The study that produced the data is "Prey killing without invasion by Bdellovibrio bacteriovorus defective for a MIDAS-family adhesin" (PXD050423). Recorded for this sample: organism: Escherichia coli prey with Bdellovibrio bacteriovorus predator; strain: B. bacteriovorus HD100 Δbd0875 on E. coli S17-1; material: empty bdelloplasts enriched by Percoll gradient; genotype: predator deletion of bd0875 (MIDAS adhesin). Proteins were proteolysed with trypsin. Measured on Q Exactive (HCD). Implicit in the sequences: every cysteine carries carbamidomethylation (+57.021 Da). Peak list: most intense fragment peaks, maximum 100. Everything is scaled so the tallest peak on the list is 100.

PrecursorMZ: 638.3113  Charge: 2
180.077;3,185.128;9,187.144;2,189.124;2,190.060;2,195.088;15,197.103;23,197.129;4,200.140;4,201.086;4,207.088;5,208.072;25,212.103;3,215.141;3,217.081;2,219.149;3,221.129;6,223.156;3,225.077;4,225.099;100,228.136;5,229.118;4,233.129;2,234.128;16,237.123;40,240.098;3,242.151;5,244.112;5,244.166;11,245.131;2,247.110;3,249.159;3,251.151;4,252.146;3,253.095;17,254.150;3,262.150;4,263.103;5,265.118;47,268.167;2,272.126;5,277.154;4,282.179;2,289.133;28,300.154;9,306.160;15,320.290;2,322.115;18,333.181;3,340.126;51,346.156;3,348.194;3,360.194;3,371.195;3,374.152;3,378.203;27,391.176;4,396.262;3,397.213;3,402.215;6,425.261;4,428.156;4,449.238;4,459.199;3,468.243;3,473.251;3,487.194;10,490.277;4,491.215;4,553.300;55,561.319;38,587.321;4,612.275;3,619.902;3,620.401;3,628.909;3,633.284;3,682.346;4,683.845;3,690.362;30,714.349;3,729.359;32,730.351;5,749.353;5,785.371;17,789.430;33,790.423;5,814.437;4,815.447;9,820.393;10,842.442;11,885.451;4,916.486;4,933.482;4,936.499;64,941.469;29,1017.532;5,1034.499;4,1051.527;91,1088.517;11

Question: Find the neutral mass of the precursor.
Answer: 1274.608 Da, calculated as (m/z − 1.00728) × 2.

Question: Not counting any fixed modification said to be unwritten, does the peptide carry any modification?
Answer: No reportable modification.

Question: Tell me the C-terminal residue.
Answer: Arginine (R)

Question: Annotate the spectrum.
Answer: 185.128 (int. AL) | 197.103 (a2) | 201.086 (int. EA) | 207.088 (b2-18) | 225.099 (b2) | 229.118 (int. VE) | 245.131 (int. LM) | 253.095 (int. HD) | 263.103 (int. DF) | 272.126 (int. EAA) | 289.133 (y2-17) | 300.154 (int. VEA) | 306.160 (y2) | 322.115 (b3-18) | 340.126 (b3) | 371.195 (int. VEAA) | 402.215 (y3-17) | 459.199 (a4) | 473.251 (y4-17) | 487.194 (b4) | 490.277 (y4) | 491.215 (int. DFVE) | 561.319 (y5) | 690.362 (y6) | 789.430 (y7) | 936.499 (y8) | 1034.499 (y9-17) | 1051.527 (y9)

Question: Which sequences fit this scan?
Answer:
- SHDFVEAALMR (99%)

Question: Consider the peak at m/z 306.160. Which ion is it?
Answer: m/z 306.160 is labelled y2, which refers to the last 2 residues (MR), charge 1+.

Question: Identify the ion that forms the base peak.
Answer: That's b2 at m/z 225.099, in other words the first 2 residues (SH), charge 1+.